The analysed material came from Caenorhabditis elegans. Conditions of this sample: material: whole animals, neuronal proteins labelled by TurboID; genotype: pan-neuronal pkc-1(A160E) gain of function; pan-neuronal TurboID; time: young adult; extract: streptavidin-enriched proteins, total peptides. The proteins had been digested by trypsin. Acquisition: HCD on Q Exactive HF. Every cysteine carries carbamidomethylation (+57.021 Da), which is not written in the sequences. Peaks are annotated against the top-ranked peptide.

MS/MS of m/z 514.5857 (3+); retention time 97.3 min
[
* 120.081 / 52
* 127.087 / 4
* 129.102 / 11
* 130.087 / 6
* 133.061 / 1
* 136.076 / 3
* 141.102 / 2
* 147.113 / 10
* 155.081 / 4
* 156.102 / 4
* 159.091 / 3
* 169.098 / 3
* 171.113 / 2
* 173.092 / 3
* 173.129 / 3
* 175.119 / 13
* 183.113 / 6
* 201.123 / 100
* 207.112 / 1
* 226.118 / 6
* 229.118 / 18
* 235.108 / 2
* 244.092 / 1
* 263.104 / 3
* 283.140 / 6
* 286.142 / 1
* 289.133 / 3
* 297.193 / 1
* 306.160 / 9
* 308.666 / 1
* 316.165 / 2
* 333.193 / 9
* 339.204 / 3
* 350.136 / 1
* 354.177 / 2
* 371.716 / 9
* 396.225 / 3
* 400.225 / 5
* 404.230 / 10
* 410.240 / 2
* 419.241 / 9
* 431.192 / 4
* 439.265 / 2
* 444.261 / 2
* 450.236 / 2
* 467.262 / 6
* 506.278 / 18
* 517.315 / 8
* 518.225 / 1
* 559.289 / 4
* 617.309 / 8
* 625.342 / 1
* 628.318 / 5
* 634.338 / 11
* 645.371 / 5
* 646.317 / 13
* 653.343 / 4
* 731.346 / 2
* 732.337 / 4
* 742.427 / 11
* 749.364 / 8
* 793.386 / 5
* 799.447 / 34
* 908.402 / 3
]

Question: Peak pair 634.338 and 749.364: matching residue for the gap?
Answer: The distance between the peaks is 115.026, which fits the residue mass of aspartate (D), 115.027.

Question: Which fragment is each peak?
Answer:
ion	m/z
y1+ +R	175.119
y2+ +M	306.160
y3+ +I	419.241
y4+ +S	506.278
y5+ +Q	634.338
y6+ +D	749.364
b3+ +KPA	297.193
b4+ +F	444.261
b5+ +D	559.289
b6+ +S	646.317
b7+ +F	793.386
y2-NH3+	289.133
y5-NH3+	617.309
y5-H2O++	308.666
y6-H2O+	731.346
y6-NH3+	732.337
b6-H2O+	628.318
int. PAF	316.165
int. FDS	350.136
int. PAFD	431.192
int. PAFDS	518.225
Imm-F	120.081

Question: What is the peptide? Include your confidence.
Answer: KPAFDSFDQSIMR (confidence 99%)